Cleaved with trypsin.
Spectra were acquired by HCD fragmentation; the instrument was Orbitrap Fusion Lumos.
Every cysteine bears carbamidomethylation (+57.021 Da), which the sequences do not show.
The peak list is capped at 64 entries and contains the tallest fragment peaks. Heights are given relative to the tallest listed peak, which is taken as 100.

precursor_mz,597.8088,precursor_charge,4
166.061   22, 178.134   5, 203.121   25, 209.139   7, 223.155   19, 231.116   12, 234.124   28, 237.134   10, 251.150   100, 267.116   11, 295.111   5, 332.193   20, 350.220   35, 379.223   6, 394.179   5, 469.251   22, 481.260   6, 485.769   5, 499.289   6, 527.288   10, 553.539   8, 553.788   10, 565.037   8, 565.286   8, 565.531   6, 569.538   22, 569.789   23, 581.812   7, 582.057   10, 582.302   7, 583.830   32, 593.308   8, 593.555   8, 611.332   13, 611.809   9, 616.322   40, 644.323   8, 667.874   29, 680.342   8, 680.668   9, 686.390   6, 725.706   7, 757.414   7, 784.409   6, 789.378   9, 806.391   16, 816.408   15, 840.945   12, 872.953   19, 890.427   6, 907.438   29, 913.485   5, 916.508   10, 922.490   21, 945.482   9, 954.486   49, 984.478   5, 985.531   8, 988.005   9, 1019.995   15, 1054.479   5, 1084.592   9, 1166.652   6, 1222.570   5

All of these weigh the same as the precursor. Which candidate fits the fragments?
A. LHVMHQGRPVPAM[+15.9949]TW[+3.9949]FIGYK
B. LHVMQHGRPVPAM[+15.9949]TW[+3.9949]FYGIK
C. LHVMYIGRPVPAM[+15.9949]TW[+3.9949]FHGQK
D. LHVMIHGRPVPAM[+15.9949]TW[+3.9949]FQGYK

C. Matched fragment ions of the b and y series: 6 for A, 6 for B, 22 for C and 6 for D.

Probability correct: 90%
Ion assignments:
332.19,y3
469.25,y4
616.32,y5
806.39,y6
907.44,y7
1054.48,y8
1222.57,y10
816.41,y14++
872.95,y15++
582.30,y15+++
954.49,y16++
1020.00,y17++
680.34,y17+++
569.54,y19++++
251.15,b2
350.22,b3
481.26,b4
644.32,b5
757.41,b6
485.77,b8++
1166.65,b10
583.83,b10++
667.87,b12++
789.38,y6-NH3
890.43,y7-NH3
784.41,y14-CH4SO++
922.49,y16-CH4SO++
945.48,y16-H2O++
988.01,y17-CH4SO++
223.16,a2
581.81,precursor-CH4SO++++
593.31,precursor-H2O++++
593.56,precursor-NH3++++
203.12,internal-VM-CO
209.14,internal-HV-CO
231.12,internal-VM
237.13,internal-HV
267.12,internal-MY-CO
295.11,internal-MY
394.18,internal-VMY
569.79,y19++++ iso1